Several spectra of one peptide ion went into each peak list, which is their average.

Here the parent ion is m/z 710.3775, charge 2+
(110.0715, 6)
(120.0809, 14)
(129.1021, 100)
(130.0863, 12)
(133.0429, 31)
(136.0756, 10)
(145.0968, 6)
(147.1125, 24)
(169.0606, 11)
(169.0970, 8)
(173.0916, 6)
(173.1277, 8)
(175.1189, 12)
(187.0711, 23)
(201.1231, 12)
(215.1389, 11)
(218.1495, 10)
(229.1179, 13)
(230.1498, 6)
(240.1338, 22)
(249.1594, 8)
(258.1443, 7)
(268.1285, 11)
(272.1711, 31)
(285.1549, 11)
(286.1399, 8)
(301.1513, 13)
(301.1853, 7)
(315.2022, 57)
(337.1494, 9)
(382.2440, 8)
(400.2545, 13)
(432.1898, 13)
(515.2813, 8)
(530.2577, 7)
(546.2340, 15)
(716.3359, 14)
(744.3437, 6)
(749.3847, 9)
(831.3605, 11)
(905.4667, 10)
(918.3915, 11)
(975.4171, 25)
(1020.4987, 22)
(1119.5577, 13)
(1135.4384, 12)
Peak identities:
| m/z | ion |
|---|---|
| 120.0809 | Imm-F |
| 129.1021 | y1-H2O |
| 130.0863 | y1-NH3 |
| 145.0968 | a2 |
| 147.1125 | y1 |
| 173.0916 | b2 |
| 201.1231 | y2-NH3 |
| 218.1495 | y2 |
| 301.1853 | b3 |
| 315.2022 | y3 |
| 382.2440 | b4-H2O |
| 400.2545 | b4 |
| 515.2813 | b5 |
| 749.3847 | y7 |
| 905.4667 | y9 |
| 1020.4987 | y10 |
| 1119.5577 | y11 |
Sequences that fit:
  ATKVDGVFTADPAK, probability 0.99
Modified residues: none; Elemental formula: C63H102N16O21; Calculated monoisotopic mass: 1418.7405 Da; Residues whose order the peaks leave open: A1-T2, G6-V7, F8-D11

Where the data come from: organism=Escherichia coli. Fragmentation by HCD.